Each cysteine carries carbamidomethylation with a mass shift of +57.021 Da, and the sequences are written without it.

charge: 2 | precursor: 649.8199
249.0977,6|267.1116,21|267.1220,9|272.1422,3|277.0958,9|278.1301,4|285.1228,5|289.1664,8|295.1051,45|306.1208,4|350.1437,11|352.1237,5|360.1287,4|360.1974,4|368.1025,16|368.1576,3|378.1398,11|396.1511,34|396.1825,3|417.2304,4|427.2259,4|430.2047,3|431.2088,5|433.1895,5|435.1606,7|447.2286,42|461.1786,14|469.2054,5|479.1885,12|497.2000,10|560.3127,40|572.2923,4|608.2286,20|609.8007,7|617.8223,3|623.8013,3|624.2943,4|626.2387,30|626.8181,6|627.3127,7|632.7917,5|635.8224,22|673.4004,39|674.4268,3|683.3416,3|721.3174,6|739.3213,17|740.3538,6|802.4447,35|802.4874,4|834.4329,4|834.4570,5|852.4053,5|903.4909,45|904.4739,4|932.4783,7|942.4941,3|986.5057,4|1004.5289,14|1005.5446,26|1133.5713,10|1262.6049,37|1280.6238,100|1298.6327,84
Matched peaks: {"y2+": 289.1664, "y3+": 360.1974, "y4+": 447.2286, "y5+": 560.3127, "y6+": 673.4004, "y7+": 802.4447, "y8+": 903.4909, "y9+": 1004.5289, "y10+": 1133.5713, "b2+": 295.1051, "b3+": 396.1511, "b4+": 497.2000, "b5+": 626.2387, "b6+": 739.3213, "b7+": 852.4053, "y4-NH3+": 430.2047, "b2-H2O+": 277.0958, "b3-H2O+": 378.1398, "b4-H2O+": 479.1885, "b5-H2O+": 608.2286, "b6-H2O+": 721.3174, "a2+": 267.1116, "a3+": 368.1576, "a4+": 469.2054, "parent+": 1298.6327}
Putative peptide: [Formyl]-HETTELISANR [0.90]
PTMs: formylation on the N-terminus
Molecular formula: C53H87N17O21
Theoretical neutral mass: 1297.6262 Da
Mass error: -0.8 ppm
Matched intensity: 59%
Precursor neutral mass: 1297.625 Da
Order taken from the database: N10-R11

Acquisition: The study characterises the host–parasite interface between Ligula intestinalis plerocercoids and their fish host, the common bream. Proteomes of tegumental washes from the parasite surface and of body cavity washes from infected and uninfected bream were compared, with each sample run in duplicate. Washes in PBS with protease inhibitors; SDS lysis, TCEP reduction, chloroacetamide alkylation, S-Trap trypsin digestion; nano-LC on Aurora C18 column, 70-min gradient; timsTOF Pro positive-mode DDA-PASEF. Sample conditions: extract: PBS wash with protease inhibitors. Digestion: trypsin. Recorded on timsTOF Pro.